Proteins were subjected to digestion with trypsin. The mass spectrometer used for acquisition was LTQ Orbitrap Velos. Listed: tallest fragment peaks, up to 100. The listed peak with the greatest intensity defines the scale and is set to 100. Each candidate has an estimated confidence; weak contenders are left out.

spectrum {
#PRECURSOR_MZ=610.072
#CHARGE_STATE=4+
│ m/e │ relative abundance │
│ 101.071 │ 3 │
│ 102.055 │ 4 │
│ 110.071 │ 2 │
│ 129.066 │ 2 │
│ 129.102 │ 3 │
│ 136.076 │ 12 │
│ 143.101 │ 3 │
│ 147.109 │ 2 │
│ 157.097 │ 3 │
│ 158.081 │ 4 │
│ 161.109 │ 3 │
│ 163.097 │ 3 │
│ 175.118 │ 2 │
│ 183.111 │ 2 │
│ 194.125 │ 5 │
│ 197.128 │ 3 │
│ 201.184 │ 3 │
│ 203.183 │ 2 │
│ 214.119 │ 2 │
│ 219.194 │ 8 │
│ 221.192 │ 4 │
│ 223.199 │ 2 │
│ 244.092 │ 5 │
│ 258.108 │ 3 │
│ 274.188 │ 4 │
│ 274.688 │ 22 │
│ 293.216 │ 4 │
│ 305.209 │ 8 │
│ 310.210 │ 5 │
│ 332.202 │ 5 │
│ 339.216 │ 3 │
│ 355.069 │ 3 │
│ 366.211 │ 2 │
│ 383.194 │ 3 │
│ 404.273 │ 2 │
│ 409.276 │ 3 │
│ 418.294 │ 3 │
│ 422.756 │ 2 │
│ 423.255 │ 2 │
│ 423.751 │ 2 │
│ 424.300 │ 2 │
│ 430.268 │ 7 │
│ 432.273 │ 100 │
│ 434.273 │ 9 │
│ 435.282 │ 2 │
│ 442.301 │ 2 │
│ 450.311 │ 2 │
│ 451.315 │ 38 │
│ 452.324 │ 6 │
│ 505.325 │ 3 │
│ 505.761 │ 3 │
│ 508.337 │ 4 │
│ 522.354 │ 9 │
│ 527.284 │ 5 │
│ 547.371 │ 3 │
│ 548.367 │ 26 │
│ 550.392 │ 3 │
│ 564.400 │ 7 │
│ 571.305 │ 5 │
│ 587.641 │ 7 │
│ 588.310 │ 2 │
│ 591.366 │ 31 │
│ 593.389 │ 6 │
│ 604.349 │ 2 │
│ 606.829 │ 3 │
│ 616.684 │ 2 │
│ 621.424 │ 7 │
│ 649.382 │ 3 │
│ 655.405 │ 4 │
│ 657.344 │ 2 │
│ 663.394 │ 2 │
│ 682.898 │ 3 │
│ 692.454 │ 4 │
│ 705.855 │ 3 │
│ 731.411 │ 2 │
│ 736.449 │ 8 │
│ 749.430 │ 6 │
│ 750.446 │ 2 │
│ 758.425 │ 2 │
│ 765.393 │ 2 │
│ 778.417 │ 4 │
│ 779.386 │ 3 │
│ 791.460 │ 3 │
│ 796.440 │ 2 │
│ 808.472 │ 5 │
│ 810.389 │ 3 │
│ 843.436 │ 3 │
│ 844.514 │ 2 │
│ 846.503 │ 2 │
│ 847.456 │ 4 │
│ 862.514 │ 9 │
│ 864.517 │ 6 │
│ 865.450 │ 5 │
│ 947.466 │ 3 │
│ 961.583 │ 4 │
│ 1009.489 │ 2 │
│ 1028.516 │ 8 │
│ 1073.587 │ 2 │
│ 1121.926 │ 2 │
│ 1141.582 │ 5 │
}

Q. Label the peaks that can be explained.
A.
451.315  y1 +K[iTRAQ8plex]
548.367  y2 +P
274.688  y2++
663.394  y3 +D
332.202  y3++
791.460  y5 +GA
505.325  b2 +[iTRAQ8plex]-SL
649.382  b4 +SG
778.417  b5 +E
865.450  b6 +S
1028.516  b7 +Y
1141.582  b8 +L
244.092  int(GAD)
102.055  E immonium
136.076  Y immonium
305.209  cleaved tag

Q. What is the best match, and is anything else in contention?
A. [iTRAQ8plex]-SLSGESYLATDFAGADPK[iTRAQ8plex] (confident)

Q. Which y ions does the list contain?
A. y1, y2, y3 and y5.

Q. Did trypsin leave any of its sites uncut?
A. No, none.

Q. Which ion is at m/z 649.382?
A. The m/z 649.382 peak is b4, meaning the first 4 residues (SLSG), charge 1+.